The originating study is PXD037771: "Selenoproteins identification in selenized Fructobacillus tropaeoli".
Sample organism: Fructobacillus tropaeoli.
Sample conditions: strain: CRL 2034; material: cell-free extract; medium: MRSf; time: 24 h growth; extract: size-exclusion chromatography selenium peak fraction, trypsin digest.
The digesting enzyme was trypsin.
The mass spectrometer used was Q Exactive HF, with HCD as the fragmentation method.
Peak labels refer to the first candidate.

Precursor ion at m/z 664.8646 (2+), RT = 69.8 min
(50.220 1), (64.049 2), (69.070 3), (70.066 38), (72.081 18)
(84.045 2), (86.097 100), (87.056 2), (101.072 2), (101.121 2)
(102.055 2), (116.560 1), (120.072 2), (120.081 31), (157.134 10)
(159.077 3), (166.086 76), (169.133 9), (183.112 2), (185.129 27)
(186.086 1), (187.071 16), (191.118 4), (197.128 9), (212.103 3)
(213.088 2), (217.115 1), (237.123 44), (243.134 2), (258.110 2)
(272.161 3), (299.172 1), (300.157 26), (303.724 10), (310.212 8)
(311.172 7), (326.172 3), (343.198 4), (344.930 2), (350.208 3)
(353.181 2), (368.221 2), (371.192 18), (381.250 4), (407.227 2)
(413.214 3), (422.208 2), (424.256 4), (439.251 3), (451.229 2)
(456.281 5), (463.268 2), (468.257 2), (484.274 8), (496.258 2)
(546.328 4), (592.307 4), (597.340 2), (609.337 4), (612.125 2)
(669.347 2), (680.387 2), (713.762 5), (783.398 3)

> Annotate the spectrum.
166.086 is y1 | 237.123 is y2 | 350.208 is y3 | 546.328 is y5 | 187.071 is b2 | 300.157 is b3 | 371.192 is b4 | 484.274 is b5 | 783.398 is b8 | 353.181 is b4-18 | 159.077 is a2 | 272.161 is a3 | 343.198 is a4 | 456.281 is a5 | 157.134 is int(LA-28) | 169.133 is int(PV-28) | 185.129 is int(LA) | 186.086 is int(GQ) | 197.128 is int(PV) | 212.103 is int(NP) | 243.134 is int(EL) | 299.172 is int(LGQ) | 310.212 is int(PVI) | 311.172 is int(NPV) | 381.250 is int(PVIA) | 413.214 is int(LGQN) | 424.256 is int(NPVI) | 70.066 is Imm-P | 72.081 is Imm-V | 84.045 is Imm-E-18 | 86.097 is Imm-L/I | 87.056 is Imm-N | 101.072 is Imm-Q | 102.055 is Imm-E | 120.081 is Imm-F

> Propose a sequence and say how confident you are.
GELALGQNPVIAF
How sure: 0.99
Runners-up: none

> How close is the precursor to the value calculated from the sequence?
The calculated m/z comes out at 664.8641, for an error of +0.8 ppm.

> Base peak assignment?
The ion observed at m/z 86.097 is Imm-L/I. It represents the immonium ion of leucine or isoleucine.

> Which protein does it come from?
DNA-directed RNA polymerase subunit beta (rpoB, A0A3F3HHE0), residues 749 to 761.

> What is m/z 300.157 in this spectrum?
The peak at m/z 300.157 is assigned to b3, which represents the first 3 residues (GEL), charge 1+.